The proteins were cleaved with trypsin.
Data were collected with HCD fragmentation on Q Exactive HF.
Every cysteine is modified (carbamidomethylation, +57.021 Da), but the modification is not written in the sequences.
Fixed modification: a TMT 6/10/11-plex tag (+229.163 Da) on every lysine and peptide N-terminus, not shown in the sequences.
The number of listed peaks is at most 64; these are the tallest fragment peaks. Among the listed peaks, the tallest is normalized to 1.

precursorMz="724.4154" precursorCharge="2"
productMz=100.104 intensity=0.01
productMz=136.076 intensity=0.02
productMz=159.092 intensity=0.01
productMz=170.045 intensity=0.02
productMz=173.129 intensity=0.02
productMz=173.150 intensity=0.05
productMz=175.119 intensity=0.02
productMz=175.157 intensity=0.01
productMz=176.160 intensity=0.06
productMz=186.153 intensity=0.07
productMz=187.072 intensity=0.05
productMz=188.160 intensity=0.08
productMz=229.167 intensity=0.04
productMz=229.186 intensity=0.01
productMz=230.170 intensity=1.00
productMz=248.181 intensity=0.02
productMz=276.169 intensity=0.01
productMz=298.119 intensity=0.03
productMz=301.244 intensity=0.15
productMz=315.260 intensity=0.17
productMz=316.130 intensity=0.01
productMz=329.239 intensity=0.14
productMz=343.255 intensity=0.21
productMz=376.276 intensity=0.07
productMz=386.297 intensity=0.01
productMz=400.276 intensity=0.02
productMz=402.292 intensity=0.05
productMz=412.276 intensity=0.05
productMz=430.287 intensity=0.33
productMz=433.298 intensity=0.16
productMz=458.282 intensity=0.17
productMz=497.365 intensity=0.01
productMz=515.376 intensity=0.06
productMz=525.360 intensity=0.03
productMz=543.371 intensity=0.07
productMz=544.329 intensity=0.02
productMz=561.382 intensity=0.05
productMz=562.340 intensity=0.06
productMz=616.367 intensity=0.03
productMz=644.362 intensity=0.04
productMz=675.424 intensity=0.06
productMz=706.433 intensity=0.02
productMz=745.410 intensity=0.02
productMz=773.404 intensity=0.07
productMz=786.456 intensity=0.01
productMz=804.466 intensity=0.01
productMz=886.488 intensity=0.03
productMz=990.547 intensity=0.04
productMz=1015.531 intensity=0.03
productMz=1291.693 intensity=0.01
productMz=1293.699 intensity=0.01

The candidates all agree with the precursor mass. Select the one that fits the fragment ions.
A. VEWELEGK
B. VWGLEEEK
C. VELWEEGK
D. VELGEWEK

Answer: A, VEWELEGK. Totals of matched b and y ions: 12 for A, 2 for B, 8 for C and 4 for D.

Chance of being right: 99%
Matched peaks: [(376.276, "y1"), (433.298, "y2"), (562.340, "y3"), (675.424, "y4"), (804.466, "y5"), (990.547, "y6"), (329.239, "b1"), (458.282, "b2"), (644.362, "b3"), (773.404, "b4"), (886.488, "b5"), (1015.531, "b6"), (544.329, "y3-H2O"), (786.456, "y5-H2O"), (301.244, "a1"), (430.287, "a2"), (616.367, "a3"), (745.410, "a4"), (159.092, "Imm-W"), (230.170, "cleaved tag")]